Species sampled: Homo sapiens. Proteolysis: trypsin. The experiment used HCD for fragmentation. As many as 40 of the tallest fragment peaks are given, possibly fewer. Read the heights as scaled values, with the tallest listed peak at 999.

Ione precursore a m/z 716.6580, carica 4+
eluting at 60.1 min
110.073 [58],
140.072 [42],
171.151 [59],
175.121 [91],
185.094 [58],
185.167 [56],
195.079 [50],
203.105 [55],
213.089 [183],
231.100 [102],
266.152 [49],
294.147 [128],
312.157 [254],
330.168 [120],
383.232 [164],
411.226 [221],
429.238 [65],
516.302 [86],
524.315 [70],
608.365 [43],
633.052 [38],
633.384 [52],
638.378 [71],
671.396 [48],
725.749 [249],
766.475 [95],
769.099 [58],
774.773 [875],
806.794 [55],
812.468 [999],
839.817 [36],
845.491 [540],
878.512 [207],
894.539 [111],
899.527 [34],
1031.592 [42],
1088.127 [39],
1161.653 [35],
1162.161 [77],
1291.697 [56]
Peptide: ETVVIFYDVVRVVEALHQKNIVHR
Assignment confidence: near certain, 99%
Modified residues: none
Formula: C131H211N37O35
Theoretical neutral mass: 2862.5868 Da
Precursor mass error: +5.6 ppm
Taxon: Homo sapiens
Neutral mass: 2862.603 Da
Ions assigned:
- 110.07: imm(H)
- 175.12: y1
- 203.11: a2
- 213.09: b2-H2O
- 231.10: b2
- 312.16: b3-H2O
- 330.17: b3
- 411.23: b4-H2O
- 429.24: b4
- 516.30: y8²⁺
- 524.32: b5-H2O
- 608.37: y10²⁺
- 633.05: y16³⁺
- 633.38: y16³⁺ isotope
- 638.38: y5
- 671.40: y17³⁺
- 725.75: y18³⁺
- 766.48: y6
- 774.77: y19³⁺
- 812.47: y20³⁺
- 845.49: y21³⁺
- 878.51: y22³⁺
- 894.54: y7
- 1031.59: y8
- 1088.13: y18²⁺
- 1161.65: y19²⁺
- 1162.16: y19²⁺ isotope